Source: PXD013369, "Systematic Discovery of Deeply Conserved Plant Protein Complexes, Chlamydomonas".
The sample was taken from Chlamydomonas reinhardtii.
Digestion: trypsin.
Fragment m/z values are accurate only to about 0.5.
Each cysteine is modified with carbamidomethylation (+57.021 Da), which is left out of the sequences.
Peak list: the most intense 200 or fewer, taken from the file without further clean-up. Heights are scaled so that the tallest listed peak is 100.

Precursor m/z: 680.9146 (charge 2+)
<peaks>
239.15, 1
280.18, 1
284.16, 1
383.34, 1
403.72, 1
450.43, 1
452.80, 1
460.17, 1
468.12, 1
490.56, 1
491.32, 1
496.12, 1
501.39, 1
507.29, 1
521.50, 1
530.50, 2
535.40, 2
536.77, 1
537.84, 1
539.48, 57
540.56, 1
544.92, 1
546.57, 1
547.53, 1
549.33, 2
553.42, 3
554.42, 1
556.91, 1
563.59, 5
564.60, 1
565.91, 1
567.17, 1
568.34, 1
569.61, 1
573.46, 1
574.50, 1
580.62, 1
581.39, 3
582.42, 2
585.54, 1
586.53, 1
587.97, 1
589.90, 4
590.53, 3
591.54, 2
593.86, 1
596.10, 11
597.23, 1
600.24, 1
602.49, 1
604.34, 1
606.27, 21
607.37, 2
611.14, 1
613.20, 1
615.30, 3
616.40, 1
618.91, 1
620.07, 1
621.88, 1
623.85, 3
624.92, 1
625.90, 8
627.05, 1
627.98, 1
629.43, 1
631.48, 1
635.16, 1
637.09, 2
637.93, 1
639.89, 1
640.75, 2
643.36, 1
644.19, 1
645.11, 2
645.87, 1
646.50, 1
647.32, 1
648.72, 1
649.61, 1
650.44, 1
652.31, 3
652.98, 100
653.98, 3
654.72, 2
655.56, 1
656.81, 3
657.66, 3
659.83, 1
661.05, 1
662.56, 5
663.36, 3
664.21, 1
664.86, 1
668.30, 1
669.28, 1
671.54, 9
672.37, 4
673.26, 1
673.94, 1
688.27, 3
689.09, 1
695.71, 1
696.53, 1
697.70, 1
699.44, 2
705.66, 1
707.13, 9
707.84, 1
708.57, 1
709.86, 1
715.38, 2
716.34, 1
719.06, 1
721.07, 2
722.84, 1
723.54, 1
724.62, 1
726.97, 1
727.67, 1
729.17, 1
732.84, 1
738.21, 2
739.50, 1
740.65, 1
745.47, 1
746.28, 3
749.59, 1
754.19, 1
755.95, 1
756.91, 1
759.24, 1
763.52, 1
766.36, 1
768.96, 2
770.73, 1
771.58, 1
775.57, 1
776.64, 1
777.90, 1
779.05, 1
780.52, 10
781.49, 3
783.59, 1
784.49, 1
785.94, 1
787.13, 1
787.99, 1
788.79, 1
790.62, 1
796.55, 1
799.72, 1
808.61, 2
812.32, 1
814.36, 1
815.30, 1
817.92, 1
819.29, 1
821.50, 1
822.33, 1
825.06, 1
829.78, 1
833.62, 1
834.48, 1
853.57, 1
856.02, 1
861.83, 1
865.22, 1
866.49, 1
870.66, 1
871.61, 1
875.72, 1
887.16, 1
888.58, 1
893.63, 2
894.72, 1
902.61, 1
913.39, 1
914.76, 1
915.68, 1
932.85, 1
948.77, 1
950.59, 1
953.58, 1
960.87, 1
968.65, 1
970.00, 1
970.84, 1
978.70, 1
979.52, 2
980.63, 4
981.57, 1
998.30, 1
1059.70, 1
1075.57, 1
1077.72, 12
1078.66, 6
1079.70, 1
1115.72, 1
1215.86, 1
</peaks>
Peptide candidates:
- GLLPSIGAVGLHVK: 0.99
Modifications: none
Calculated mass: 1359.8238 Da
Explained intensity: 25%
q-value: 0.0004
Observed mass: 1359.815 Da
Peak assignments: 539.48 y11^2; 1077.72 y11; 596.10 y12^2; 780.52 y8; 1078.66 y11 M+1; 980.63 y10; 581.39 b6; 781.49 y8 M+1; 530.50 y11-H2O^2; 535.40 y5-H2O; 981.57 y10 M+1